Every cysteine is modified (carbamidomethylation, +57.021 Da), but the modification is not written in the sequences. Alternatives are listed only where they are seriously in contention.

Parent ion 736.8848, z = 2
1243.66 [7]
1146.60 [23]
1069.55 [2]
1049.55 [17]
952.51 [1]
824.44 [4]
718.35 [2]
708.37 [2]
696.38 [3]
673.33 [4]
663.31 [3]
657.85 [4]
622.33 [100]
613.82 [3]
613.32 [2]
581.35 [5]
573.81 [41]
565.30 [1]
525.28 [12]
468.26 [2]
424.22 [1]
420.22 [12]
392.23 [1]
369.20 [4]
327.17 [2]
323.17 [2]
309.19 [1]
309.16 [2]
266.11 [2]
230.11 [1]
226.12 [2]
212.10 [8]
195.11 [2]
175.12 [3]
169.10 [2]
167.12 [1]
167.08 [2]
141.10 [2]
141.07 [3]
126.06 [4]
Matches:
1. GTAPPPQQDLVGHR (near certain)
Molecular formula: C63H101N21O20
Calculated monoisotopic mass: 1471.7532 Da
Explained intensity: 94%
From protein: SHC-transforming protein 4 (SHC4, Q6S5L8)
Species: Homo sapiens
Measured neutral mass: 1471.755 Da
Stretches of unproven order: G12-H13
Ions assigned:
y1	175.12
y3	369.20
y4	468.26
y5	581.35
y6	696.38
y7	824.44
y8	952.51
y9	1049.55
y9++	525.28
y10	1146.60
y10++	573.81
y11	1243.66
y11++	622.33
y12++	657.85
y13++	708.37
b3	230.11
b4	327.17
b5	424.22
y10-NH3++	565.30
y11-H2O++	613.32
y11-NH3++	613.82
b2-H2O	141.07
b3-H2O	212.10
b4-H2O	309.16
int(AP-CO)	141.10
int(PP-CO)	167.12
int(AP)	169.10
int(PP)	195.11
int(PQ)	226.12
int(PPQ)	323.17
int(PPPQ)	420.22
int(PPPQQD)	663.31

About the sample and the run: Sample from Homo sapiens. Acquired with HCD fragmentation.